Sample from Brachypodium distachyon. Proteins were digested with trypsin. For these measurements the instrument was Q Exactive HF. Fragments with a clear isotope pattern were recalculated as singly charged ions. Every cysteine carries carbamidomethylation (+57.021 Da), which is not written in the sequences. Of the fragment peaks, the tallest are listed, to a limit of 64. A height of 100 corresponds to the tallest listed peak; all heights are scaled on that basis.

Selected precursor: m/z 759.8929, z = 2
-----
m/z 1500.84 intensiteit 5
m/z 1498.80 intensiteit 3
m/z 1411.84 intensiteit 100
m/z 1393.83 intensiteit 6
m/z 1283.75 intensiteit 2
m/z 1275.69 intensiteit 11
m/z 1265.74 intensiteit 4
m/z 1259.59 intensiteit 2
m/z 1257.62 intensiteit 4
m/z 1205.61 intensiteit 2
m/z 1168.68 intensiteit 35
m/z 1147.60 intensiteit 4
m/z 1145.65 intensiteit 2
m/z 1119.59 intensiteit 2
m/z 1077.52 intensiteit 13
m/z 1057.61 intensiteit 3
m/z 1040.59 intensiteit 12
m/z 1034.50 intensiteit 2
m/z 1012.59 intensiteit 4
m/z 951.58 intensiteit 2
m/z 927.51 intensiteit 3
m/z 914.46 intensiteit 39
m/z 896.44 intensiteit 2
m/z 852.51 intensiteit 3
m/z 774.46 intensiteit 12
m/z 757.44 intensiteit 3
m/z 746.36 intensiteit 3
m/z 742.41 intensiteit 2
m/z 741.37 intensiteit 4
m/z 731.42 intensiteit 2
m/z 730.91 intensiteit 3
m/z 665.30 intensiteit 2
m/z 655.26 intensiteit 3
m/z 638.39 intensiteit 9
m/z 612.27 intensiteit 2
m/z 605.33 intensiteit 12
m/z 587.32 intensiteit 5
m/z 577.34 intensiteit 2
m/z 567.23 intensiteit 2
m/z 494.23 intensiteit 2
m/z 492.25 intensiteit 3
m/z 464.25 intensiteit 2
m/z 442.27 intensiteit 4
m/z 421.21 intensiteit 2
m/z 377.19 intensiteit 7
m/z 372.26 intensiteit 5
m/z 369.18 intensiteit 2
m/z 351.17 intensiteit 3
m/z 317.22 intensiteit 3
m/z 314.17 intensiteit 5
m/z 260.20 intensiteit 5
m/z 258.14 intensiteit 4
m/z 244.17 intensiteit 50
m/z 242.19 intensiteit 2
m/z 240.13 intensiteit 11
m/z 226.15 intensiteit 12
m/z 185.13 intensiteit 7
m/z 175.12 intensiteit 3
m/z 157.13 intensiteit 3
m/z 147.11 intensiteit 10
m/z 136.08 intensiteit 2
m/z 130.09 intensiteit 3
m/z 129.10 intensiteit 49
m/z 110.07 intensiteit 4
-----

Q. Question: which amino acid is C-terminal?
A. The residue is lysine (K).

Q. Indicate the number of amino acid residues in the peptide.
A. Peptide length = 14 residues.

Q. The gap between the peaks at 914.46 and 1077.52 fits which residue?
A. Here the gap is 163.06, a match for tyrosine (Y) with its residue mass of 163.06.

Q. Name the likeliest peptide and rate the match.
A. IAEKYPAGQEGDLK
Conf.: 0.99
Runners-up: none close

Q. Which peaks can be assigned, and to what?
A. 129.10 [y1-H2O]; 914.46 [y9]; 1077.52 [y10]; 605.33 [b5]; 147.11 [y1]; 185.13 [b2]; 260.20 [y2]; 587.32 [b5-H2O]; 314.17 [b3]; 442.27 [b4]; 130.09 [y1-NH3]; 746.36 [y7]; 157.13 [a2]; 492.25 [internal-AEKY]; 421.21 [internal-EKY]; 1259.59 [b12]; 242.19 [y2-H2O]; 577.34 [a5]; 896.44 [y9-H2O]; 136.08 [Y immonium]; 1205.61 [y11]

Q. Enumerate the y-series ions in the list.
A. y1, y2, y7, y9, y10 and y11.

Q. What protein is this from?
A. Peptidase M16C associated domain-containing protein (LOC100836872, I1IEX5), residues 370 to 383.